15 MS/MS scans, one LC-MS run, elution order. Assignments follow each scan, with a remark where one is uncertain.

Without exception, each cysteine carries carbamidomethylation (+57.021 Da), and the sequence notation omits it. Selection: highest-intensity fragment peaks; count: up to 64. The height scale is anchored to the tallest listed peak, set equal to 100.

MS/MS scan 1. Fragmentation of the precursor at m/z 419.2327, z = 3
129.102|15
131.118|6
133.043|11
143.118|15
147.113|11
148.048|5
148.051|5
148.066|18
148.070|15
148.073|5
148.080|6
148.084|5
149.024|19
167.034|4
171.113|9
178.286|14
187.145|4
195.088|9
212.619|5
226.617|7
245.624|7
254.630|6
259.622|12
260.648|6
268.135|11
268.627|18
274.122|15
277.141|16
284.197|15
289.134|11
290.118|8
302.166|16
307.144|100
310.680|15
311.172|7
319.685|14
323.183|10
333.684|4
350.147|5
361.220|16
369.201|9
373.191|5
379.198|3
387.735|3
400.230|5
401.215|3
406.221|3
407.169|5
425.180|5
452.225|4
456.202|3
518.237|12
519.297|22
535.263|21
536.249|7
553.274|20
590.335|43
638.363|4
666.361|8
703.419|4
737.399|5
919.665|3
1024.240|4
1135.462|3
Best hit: KGHETIAVICK
ID confidence: 0.99
Lower-ranked matches: none found
Mods: only the fixed ones
Elemental formula: C54H94N16O16S
Theoretical neutral mass: 1254.6754 Da
Stretches of unproven order: K1-H3, V8-I9
Annotation: 129.10: y1-H2O | 133.04: immonium C(cam) | 143.12: int. AV-CO | 147.11: y1 | 171.11: int. AV | 195.09: int. GH | 226.62: b4²⁺ | 268.14: b5-H2O²⁺ | 268.63: b5-NH3²⁺ | 274.12: int. IC | 277.14: b5²⁺ | 284.20: int. IAV | 289.13: y2-H2O | 290.12: y2-NH3 | 307.14: y2 | 323.18: b3 | 333.68: b6²⁺ | 369.20: b7²⁺ | 373.19: int. VIC | 425.18: int. GHET | 452.23: b4 | 519.30: y4 | 535.26: b5-H2O | 536.25: b5-NH3 | 553.27: b5 | 590.34: y5 | 638.36: a6 | 666.36: b6 | 703.42: y6 | 737.40: b7

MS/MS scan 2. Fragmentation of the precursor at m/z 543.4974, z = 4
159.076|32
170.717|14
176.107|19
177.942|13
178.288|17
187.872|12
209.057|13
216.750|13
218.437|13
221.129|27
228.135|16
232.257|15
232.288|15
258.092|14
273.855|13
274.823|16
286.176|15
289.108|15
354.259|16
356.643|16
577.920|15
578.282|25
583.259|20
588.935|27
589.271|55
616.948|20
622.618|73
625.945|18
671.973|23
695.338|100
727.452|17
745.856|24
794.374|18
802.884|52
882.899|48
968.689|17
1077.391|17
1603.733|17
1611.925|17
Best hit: SAFTCNTPHGVCKRCYGR
ID confidence: 0.90
Lower-ranked matches: none found
Mods: only the fixed ones
Elemental formula: C89H139N31O27S3
Theoretical neutral mass: 2169.9619 Da
Stretches of unproven order: S1-A2, P8-H9, G10-R18
Annotation: 159.08: b2 | 578.28: y9²⁺ | 588.94: y14³⁺ | 589.27: y14³⁺ isotope | 622.62: y15³⁺ | 695.34: y11²⁺ | 745.86: y12²⁺ | 794.37: y13-NH3²⁺ | 802.88: y13²⁺ | 882.90: y14²⁺

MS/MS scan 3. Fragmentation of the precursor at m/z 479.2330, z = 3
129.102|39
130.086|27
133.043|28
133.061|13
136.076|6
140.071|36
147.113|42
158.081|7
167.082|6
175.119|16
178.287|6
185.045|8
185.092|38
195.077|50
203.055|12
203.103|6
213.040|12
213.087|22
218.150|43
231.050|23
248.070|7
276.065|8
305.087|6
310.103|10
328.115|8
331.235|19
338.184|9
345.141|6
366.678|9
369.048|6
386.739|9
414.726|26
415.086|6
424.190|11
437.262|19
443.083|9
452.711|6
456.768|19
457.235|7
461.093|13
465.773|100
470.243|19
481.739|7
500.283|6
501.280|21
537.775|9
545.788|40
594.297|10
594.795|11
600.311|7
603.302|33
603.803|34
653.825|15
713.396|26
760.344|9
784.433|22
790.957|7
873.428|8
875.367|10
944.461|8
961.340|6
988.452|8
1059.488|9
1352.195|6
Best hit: ETDCGTDRGILAK
ID confidence: 0.99
Lower-ranked matches: none found
Mods: only the fixed ones
Elemental formula: C57H98N18O23S
Theoretical neutral mass: 1434.6773 Da
Stretches of unproven order: D7-I10
Annotation: 129.10: y1-H2O | 130.09: y1-NH3 | 133.04: immonium C(cam) | 147.11: y1 | 203.10: a2 | 213.09: b2-H2O | 218.15: y2 | 328.12: b3-H2O | 331.24: y3 | 386.74: y7²⁺ | 437.26: y8²⁺ | 456.77: y9-H2O²⁺ | 465.77: y9²⁺ | 545.79: y10²⁺ | 594.30: y11-H2O²⁺ | 594.80: y11-NH3²⁺ | 603.30: y11²⁺ | 603.80: y11²⁺ isotope | 653.83: y12²⁺

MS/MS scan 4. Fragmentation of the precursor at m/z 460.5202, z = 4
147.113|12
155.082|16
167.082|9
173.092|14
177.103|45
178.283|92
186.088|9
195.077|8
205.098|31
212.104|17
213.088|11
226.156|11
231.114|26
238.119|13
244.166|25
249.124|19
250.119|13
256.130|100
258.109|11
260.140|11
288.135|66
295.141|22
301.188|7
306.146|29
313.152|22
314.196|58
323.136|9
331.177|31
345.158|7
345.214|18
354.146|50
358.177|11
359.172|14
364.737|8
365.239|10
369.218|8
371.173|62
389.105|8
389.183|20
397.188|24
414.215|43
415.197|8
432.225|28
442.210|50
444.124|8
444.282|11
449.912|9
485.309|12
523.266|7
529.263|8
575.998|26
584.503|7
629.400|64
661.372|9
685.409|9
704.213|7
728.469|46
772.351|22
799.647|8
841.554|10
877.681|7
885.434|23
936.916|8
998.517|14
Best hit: IGAEVKDGDLLVGKVTPK
ID confidence: 0.50
Lower-ranked matches: IGAEVKDGDILVGKVTPK, probability 0.50
These differ only by I and L, which have the same mass.
Annotation under the best match: 147.11: y1 | 226.16: y2-H2O | 244.17: y2 | 345.21: y3 | 364.74: y7²⁺ | 444.28: y4 | 576.00: y17³⁺ | 629.40: y6 | 685.41: y13²⁺ | 728.47: y7 | 841.55: y8 | 885.43: b9 | 998.52: b10

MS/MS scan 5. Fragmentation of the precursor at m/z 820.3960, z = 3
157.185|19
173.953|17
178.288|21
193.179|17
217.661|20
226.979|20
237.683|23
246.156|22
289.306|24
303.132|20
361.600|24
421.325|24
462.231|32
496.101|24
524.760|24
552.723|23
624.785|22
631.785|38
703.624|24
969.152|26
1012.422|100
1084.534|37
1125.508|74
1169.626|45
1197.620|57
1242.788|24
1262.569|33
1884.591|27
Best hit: GFGM(ox)AALNSM(ox)LHIGFSQFELEK
ID confidence: 0.60
Lower-ranked matches: none found
Annotation: 631.79: b12²⁺ | 1012.42: b10 | 1084.53: y9 | 1125.51: b11 | 1197.62: y10 | 1262.57: b12

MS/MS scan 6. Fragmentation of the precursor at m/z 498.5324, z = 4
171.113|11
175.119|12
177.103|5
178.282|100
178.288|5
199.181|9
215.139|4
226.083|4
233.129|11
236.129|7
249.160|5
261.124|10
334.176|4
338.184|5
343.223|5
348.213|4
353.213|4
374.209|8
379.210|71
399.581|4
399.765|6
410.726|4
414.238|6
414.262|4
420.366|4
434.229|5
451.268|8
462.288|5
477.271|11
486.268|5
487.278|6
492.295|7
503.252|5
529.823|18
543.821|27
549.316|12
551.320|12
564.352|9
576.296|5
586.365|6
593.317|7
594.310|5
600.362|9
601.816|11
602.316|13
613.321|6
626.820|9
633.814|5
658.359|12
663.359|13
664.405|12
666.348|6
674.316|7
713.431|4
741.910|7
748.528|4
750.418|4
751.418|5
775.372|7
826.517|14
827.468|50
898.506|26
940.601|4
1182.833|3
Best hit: RTLDKVLPYLENGIGFR
ID confidence: 0.99
Lower-ranked matches: none found
Mods: none
Elemental formula: C91H147N25O25
Theoretical neutral mass: 1990.1000 Da
Stretches of unproven order: R1-D4, K5-V6, G15-F16
Annotation: 175.12: y1 | 348.21: b6-H2O²⁺ | 374.21: int. LPY | 379.21: y3 | 462.29: b8²⁺ | 486.27: b4 | 492.30: y4 | 503.25: int. PYLE | 543.82: b9²⁺ | 549.32: y5 | 600.36: b10²⁺ | 663.36: y6 | 674.32: int. PYLENG | 713.43: b6 | 741.91: b13-NH3²⁺ | 750.42: b13²⁺ | 775.37: y7-NH3 | 826.52: b7

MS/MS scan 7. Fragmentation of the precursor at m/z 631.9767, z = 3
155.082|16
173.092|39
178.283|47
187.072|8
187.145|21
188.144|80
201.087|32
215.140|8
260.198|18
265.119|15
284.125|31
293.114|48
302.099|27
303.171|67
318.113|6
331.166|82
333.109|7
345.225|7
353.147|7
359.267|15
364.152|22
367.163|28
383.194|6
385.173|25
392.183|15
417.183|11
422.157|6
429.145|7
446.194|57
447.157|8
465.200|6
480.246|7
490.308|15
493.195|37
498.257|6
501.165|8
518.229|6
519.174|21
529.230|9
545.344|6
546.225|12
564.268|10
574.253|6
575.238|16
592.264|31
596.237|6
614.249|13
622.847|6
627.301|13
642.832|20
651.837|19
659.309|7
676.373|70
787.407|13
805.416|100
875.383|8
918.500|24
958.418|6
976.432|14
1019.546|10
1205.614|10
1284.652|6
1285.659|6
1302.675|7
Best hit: AEYEVPGETIEGEMVLK
ID confidence: 0.99
Lower-ranked matches: none found
Mods: none
Elemental formula: C83H132N18O30S
Theoretical neutral mass: 1892.9077 Da
Stretches of unproven order: A1-E2, G7-E8, G12-E13, L16-K17
Annotation: 173.09: a2 | 201.09: b2 | 260.20: y2 | 284.13: int. PGE | 318.11: int. GEM | 359.27: y3 | 364.15: b3 | 383.19: int. EVPG | 385.17: int. PGET | 392.18: int. YEV | 417.18: int. GEMV | 422.16: int. EYE | 447.16: int. EGEM | 465.20: a4 | 490.31: y4 | 493.20: b4 | 498.26: int. PGETI | 564.27: a5 | 574.25: b5-H2O | 592.26: b5 | 627.30: int. PGETIE | 642.83: y12-H2O²⁺ | 651.84: y12²⁺ | 676.37: y6 | 787.41: y7-H2O | 805.42: y7 | 875.38: b8 | 918.50: y8 | 958.42: b9-H2O | 976.43: b9 | 1019.55: y9 | 1205.61: y11 | 1284.65: y12-H2O | 1285.66: y12-H2O isotope | 1302.68: y12

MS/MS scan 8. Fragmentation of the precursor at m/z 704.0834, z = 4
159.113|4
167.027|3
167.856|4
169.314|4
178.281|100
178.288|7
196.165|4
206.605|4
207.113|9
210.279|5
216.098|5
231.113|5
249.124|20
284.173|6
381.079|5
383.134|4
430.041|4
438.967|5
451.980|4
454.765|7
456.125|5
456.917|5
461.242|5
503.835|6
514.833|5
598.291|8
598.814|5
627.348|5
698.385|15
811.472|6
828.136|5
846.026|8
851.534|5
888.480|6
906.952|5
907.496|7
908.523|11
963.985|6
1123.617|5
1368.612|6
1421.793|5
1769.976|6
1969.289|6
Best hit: EFFESSQLSQFM(ox)DQANPLAELTHK
ID confidence: 0.60
Lower-ranked matches: none found
Annotation: 249.12: a2 | 284.17: y2 | 454.77: y8²⁺ | 598.29: y21⁴⁺ | 627.35: y5 | 698.39: y6 | 811.47: y7 | 908.52: y8

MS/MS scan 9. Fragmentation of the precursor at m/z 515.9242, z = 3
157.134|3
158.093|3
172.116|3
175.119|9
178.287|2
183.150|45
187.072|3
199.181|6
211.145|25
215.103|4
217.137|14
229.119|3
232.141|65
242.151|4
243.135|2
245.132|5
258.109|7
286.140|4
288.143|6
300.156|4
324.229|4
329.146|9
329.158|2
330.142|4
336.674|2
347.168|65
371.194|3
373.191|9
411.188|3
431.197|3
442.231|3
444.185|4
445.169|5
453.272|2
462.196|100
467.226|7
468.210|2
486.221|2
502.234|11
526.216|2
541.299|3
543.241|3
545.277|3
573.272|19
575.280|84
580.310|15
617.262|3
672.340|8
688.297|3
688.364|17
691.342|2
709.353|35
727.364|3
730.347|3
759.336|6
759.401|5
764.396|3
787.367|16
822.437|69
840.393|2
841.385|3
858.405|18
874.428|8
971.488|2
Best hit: (ac)-MKALDADANANIEK
ID confidence: 0.90
Lower-ranked matches: none found
Mods: acetylation on the N-terminus
Elemental formula: C64H108N18O24S
Theoretical neutral mass: 1544.7505 Da
Stretches of unproven order: M1-A3, L4-A6, N9-K14
Annotation: 336.67: b6²⁺ | 373.19: b3 | 672.34: b6 | 688.36: y6 | 759.40: y7 | 787.37: b7 | 840.39: b8-H2O | 841.39: b8-NH3 | 858.41: b8 | 874.43: y8

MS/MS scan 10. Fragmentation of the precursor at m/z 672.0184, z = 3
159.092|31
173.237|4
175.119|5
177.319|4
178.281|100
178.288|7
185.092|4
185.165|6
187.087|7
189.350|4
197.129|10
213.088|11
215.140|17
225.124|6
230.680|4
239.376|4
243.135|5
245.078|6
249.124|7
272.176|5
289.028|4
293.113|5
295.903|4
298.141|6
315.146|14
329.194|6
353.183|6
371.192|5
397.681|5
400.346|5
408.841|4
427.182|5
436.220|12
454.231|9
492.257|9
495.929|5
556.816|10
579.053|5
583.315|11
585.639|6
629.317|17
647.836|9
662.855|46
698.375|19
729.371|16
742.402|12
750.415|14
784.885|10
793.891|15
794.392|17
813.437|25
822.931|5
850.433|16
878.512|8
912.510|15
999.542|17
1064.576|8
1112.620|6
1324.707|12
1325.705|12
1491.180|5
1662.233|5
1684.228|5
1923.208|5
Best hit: ELQTFAPDLSVALHYGPR
ID confidence: 0.99
Lower-ranked matches: none found
Mods: none
Elemental formula: C92H140N24O27
Theoretical neutral mass: 2013.0320 Da
Stretches of unproven order: E1-L2, T4-F5, P7-D8
Annotation: 175.12: y1 | 215.14: a2 | 225.12: b2-H2O | 243.14: b2 | 272.18: y2 | 329.19: y3 | 353.18: b3-H2O | 371.19: b3 | 454.23: b4-H2O | 492.26: y4 | 556.82: y10²⁺ | 629.32: y5 | 662.86: y12²⁺ | 698.38: y13²⁺ | 742.40: y6 | 813.44: y7 | 912.51: y8 | 999.54: y9 | 1112.62: y10 | 1324.71: y12 | 1325.71: y12 isotope

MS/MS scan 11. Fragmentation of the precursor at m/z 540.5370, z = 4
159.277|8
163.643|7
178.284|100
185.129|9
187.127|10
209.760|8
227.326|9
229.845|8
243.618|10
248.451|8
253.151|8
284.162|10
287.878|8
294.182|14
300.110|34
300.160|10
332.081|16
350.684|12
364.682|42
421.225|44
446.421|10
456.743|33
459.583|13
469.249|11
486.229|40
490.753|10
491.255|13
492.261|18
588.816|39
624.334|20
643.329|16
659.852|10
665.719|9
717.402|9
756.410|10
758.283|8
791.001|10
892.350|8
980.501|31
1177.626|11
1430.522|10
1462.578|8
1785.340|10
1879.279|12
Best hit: ADIDALPIQELVEQDFKSK
ID confidence: 0.60
Lower-ranked matches: none found
Annotation: 300.16: b3 | 486.23: b5 | 490.75: y8²⁺ | 624.33: y5 | 980.50: y8

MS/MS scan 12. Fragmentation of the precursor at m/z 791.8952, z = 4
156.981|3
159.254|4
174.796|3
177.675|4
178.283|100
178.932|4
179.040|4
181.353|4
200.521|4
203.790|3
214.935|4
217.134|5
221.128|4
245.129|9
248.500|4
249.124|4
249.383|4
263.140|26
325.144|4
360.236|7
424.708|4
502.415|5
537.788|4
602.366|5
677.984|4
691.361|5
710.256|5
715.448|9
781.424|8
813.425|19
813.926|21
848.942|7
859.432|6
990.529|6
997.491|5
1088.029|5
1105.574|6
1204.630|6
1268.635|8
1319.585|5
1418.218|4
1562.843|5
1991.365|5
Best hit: SAFTDNKLLYEDAAPFLYM(ox)QDLIEGRK
ID confidence: 0.90
Lower-ranked matches: none found
Mods: oxidation on M19
Elemental formula: C143H218N34O45S
Theoretical neutral mass: 3163.5536 Da
Stretches of unproven order: S1-L9, Y10-A13, P15-F16, M19-D21, I23-E24, G25-K27
Annotation: 360.24: y3 | 602.37: y5 | 691.36: y11²⁺ | 715.45: y6 | 781.42: y13-CH4SO²⁺ | 813.43: y13²⁺ | 813.93: y13²⁺ isotope | 848.94: y14²⁺ | 859.43: b8-H2O | 990.53: b9 | 997.49: y17-H2O²⁺ | 1088.03: y18²⁺ | 1105.57: y9 | 1204.63: y10-CH4SO | 1268.64: y10

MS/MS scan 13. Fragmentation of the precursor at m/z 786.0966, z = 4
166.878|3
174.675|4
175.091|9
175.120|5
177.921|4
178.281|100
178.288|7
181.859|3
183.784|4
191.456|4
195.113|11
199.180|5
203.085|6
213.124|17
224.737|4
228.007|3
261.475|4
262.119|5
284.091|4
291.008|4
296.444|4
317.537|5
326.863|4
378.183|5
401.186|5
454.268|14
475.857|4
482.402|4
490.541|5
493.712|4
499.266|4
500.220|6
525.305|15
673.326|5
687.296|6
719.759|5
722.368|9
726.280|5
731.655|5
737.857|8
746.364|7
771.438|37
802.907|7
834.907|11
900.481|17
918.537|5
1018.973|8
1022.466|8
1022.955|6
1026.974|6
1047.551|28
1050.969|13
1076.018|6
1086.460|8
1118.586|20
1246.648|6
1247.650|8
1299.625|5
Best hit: AMFNTDM(ox)TIGDEMLQEVLSHHSDTQM(ox)K
ID confidence: 0.55
Lower-ranked matches: none found
Annotation: 175.09: a2 | 203.09: b2 | 500.22: y8²⁺ | 802.91: y14-CH4SO²⁺ | 834.91: y14²⁺ | 1018.97: y18-CH4SO²⁺ | 1022.47: y17²⁺ | 1050.97: y18²⁺ | 1086.46: y9

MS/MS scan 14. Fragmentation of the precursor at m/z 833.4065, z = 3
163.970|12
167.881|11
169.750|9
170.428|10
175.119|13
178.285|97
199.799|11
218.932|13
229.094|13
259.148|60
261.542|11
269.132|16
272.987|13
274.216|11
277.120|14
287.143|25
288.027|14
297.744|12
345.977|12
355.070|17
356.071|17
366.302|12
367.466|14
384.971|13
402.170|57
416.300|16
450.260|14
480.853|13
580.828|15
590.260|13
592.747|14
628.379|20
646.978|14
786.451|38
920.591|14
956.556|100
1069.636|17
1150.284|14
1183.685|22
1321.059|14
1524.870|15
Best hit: (ac)-MLDVNNFEYM(ox)NIGLASPDKIR
ID confidence: 0.99
Lower-ranked matches: none found
Mods: acetylation on the N-terminus and oxidation on M10
Elemental formula: C109H172N28O35S2
Theoretical neutral mass: 2497.1981 Da
Stretches of unproven order: M1-L2, V4-M10, G13-L14, A15-S16, P17-D18, K19-I20
Annotation: 175.12: y1 | 229.09: int. NN | 259.15: a2 | 269.13: b2-H2O | 277.12: int. FE | 287.14: b2 | 402.17: b3 | 416.30: y3 | 628.38: y5 | 786.45: y7 | 956.56: y9 | 1069.64: y10 | 1183.69: y11

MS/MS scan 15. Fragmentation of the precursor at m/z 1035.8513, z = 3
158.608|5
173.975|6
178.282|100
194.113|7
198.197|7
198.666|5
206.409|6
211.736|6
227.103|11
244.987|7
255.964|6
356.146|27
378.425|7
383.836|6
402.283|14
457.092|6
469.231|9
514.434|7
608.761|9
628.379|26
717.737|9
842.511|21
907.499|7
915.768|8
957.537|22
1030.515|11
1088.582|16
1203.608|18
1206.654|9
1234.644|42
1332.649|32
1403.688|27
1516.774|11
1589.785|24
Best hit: (pyro)-QLLQDLGREPTPEEIAEDMDLTPEKVR
ID confidence: 0.90
Lower-ranked matches: none found
Mods: cyclisation to pyroglutamate on the N-terminus
Elemental formula: C133H217N35O48S
Theoretical neutral mass: 3104.5336 Da
Stretches of unproven order: Q1-R8, E9-T11, P12-E14, L21-T22, P23-E24, K25-R27
Annotation: 227.10: int. EP | 356.15: int. PEE | 402.28: y3 | 469.23: int. PEEI | 628.38: y5 | 842.51: y7 | 907.50: b8 | 957.54: y8 | 1088.58: y9 | 1203.61: y10 | 1206.65: a11 | 1234.64: b11 | 1332.65: y11 | 1403.69: y12 | 1516.77: y13 | 1589.79: b14

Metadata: Sulfo-SDA photo-crosslinking, SDS-PAGE band excision, in-gel digestion, StageTip desalting; 10% injected directly, 90% SEC-fractionated (Superdex Peptide); C18 nanoLC, Orbitrap Fusion Lumos DDA, HCD, charge 3-7+. enzyme=trypsin. MS used: Orbitrap Fusion Lumos.